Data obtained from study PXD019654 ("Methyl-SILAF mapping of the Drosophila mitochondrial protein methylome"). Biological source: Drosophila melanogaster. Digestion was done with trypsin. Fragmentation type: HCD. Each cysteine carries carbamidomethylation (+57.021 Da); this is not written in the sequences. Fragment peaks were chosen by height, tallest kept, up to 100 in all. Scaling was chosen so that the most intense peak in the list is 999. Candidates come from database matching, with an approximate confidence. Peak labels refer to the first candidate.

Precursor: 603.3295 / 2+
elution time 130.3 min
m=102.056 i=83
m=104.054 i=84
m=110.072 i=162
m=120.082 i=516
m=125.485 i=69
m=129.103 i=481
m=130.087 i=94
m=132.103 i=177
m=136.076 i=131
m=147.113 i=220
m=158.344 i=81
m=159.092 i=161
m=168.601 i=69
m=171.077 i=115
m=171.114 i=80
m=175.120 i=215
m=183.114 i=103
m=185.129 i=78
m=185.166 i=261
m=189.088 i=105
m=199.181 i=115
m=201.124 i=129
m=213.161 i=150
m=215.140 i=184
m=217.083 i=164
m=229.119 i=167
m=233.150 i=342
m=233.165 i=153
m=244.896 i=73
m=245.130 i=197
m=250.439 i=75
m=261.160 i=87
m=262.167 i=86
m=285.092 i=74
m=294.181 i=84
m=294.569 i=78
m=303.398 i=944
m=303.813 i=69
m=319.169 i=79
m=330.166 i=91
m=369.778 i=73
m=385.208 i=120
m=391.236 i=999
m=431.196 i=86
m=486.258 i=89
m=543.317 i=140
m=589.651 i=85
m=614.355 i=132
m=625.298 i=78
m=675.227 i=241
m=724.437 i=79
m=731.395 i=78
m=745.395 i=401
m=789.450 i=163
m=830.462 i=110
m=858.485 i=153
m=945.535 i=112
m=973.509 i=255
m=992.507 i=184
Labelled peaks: {"y1+ +L": 132.103, "y2+ +T": 233.150, "b5+": 543.317, "b6+ +A": 614.355, "b7+ +M": 745.395, "b8+ +L": 858.485, "b9+ +D": 973.509, "y2-H2O+": 215.140, "y3-H2O+": 330.166, "Imm-M": 104.054}
Proposed peptides: {"KTDVVAMLDTL": 0.99}
Mods: none
Formula: C52H92N12O18S
Theoretical neutral mass: 1204.6373 Da
Mass error: +5.9 ppm
Explained intensity: 19%
Cleavages seen: 6 of 10
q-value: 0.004
Protein's organism: Drosophila melanogaster
Specificity: one end was not made by the enzyme